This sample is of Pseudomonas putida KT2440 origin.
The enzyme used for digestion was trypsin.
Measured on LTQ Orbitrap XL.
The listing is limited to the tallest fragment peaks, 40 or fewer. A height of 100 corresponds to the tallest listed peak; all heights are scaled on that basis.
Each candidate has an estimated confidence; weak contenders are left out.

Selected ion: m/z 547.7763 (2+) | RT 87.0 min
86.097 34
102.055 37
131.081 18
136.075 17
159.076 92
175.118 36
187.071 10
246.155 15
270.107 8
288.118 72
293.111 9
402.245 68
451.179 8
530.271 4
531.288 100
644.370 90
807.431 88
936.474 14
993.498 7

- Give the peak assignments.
  175.12: y1 +R
246.16: y2 +A
402.25: y4 +GV
531.29: y5 +E
644.37: y6 +L
807.43: y7 +Y
936.47: y8 +E
993.50: y9 +G
159.08: b2 +TG
288.12: b3 +E
451.18: b4 +Y
270.11: b3-18
131.08: a2
187.07: int GE
293.11: int EY
86.10: Imm-L/I
102.06: Imm-E
136.08: Imm-Y

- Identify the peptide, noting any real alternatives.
  TGEYLEGVAR (near certain, 99%)

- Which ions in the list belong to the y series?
  y1, y2, y4, y5, y6, y7, y8 and y9.